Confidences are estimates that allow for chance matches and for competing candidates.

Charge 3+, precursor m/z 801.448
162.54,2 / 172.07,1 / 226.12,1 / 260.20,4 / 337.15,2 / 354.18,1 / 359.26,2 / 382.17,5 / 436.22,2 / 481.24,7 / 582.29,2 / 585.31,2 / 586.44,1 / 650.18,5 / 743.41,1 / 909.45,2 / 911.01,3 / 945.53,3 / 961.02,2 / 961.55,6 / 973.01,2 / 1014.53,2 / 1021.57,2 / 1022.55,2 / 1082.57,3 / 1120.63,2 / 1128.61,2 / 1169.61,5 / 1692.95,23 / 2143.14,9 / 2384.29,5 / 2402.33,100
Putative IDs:
* [Gln->pyro-Glu]-QVGNVTKPTIVISHEDDKVVIK	99%
PTMs: cyclisation to pyroglutamate on the N-terminus
Molecular formula: C107H180N28O34
Matched intensity: 88%
Order taken from the database: Q1-N4, P8-I10, E15-D17
Ion assignments:
- y2, 260.20
- y3, 359.26
- y5, 586.44
- y8, 945.53
- y9, 1082.57
- y10, 1169.61
- y10^2+, 585.31
- y15, 1692.95
- y16^2+, 911.01
- y17^2+, 961.55
- b4, 382.17
- b5, 481.24
- b6, 582.29
- b10, 1021.57
- b11, 1120.63
- b18^2+, 973.01
- b19^2+, 1022.55
- b20, 2143.14
- b21^2+, 1128.61
- a4, 354.18
- prec, 2402.33

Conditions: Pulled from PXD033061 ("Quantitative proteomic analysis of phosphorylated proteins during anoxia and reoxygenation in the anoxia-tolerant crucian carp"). Sample origin: Carassius carassius. Proteins were subjected to digestion with trypsin. Measurements were performed with Q Exactive as the instrument.